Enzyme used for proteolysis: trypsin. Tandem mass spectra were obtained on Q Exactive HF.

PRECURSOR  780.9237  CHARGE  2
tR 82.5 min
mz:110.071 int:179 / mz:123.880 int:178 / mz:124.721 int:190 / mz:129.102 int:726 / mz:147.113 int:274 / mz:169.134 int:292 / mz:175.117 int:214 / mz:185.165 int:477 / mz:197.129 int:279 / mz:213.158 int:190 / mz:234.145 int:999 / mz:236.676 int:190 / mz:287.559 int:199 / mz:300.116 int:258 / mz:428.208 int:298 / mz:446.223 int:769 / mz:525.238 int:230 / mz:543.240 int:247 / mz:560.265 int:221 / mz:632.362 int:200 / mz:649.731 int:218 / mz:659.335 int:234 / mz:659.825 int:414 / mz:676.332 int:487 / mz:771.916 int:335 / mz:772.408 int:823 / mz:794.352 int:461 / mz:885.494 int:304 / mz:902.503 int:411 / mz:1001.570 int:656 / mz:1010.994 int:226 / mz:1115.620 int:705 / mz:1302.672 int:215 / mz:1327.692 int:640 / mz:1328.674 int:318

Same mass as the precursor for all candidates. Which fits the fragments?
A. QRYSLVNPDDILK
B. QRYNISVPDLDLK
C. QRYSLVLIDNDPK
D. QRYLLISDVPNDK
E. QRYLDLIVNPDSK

E, sequence QRYLDLIVNPDSK.

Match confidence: confident
Peak labels: 147.113 y1 | 234.145 y2 | 446.223 y4 | 560.265 y5 | 659.335 y6 | 772.408 y7 | 885.494 y8 | 676.332 b5 | 902.503 b7 | 1001.570 b8 | 1115.620 b9 | 1327.692 b11 | 129.102 y1-H2O | 428.208 y4-H2O | 543.240 y5-NH3 | 771.916 precursor-H2O 2+ | 185.165 int. IV-CO | 213.158 int. IV | 300.116 int. PDS